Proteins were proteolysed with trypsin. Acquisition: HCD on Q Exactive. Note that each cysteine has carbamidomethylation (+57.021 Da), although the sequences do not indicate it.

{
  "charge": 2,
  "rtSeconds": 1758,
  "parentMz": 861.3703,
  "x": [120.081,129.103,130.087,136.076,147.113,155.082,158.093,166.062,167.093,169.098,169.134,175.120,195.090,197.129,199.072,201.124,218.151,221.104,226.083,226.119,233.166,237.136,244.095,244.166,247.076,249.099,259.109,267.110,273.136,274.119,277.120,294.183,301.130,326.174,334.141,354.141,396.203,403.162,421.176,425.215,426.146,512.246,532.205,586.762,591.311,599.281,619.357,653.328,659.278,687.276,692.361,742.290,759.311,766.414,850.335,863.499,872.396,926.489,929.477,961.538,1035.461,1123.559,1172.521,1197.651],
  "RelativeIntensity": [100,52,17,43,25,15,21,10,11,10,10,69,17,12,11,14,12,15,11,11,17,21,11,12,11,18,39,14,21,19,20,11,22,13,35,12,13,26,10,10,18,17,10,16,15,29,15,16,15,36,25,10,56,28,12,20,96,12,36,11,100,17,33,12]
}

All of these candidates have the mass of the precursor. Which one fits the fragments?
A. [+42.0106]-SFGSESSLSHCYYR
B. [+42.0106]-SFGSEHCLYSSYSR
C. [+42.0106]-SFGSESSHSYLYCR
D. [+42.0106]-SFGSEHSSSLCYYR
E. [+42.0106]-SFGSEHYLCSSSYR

E
Matched b and y ion counts: 6 for A, 11 for B, 6 for C, 8 for D and 14 for E.

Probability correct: 99%
Fragment annotation: 1035.46 y8, 120.08 imm. F, 872.40 y7, 175.12 y1, 759.31 y6, 136.08 imm. Y, 259.11 b2-H2O, 687.28 b6, 334.14 b3, 1172.52 y9, 599.28 y5, 403.16 b4-H2O, 301.13 internal-HY, 158.09 y1-NH3, 273.14 internal-HY-CO, 277.12 b2, 249.10 internal-EH-H2O, 512.25 y4, 586.76 y9++, 659.28 a6, 267.11 internal-EH, 850.34 b7, 354.14 internal-SEH, 421.18 b4, 425.22 y3, 532.21 b5-H2O, 742.29 y6-NH3